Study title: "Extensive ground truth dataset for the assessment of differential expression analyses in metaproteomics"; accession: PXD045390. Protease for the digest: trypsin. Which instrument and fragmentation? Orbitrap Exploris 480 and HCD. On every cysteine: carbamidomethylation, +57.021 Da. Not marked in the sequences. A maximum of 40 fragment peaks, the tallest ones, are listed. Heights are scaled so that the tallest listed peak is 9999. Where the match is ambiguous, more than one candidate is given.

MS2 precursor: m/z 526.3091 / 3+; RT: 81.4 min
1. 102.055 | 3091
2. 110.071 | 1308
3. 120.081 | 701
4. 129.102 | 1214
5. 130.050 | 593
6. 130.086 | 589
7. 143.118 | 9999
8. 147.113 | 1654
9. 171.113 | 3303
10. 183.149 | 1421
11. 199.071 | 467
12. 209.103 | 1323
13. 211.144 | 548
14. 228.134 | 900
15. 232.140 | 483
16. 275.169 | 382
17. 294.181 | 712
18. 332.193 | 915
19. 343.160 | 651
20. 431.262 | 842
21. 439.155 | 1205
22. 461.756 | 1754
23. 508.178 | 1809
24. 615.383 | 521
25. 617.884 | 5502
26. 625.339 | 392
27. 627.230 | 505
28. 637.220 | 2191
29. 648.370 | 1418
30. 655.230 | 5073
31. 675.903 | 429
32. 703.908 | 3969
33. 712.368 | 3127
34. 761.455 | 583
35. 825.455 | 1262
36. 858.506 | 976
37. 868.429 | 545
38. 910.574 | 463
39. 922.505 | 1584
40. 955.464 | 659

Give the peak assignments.
y(1) +K = 147.113, y(3) +GA = 275.169, y(4) +G = 332.193, y(5) +V = 431.262, y(7) +AI = 615.383, y(10) +PVV = 910.574, y(13)^2+ +PAR = 617.884, y(15)^2+ +GD = 703.908, b(2) +GL = 171.113, b(3) +G = 228.134, b(4) +D = 343.160, y(1)-H2O = 129.102, y(1)-NH3 = 130.086, a(2) = 143.118

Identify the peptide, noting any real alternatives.
GLGDPARPVVAIVGGAK - 0.99
Probably mixed in: HADDSEPLSM[Oxidation]LAFK [z=3] - b(2) = 209.103, y(2) = 294.181, b(4) = 439.155, y(5) = 625.339, b(6) = 655.230, y(6) = 712.368, y(7) = 825.455, y(8) = 922.505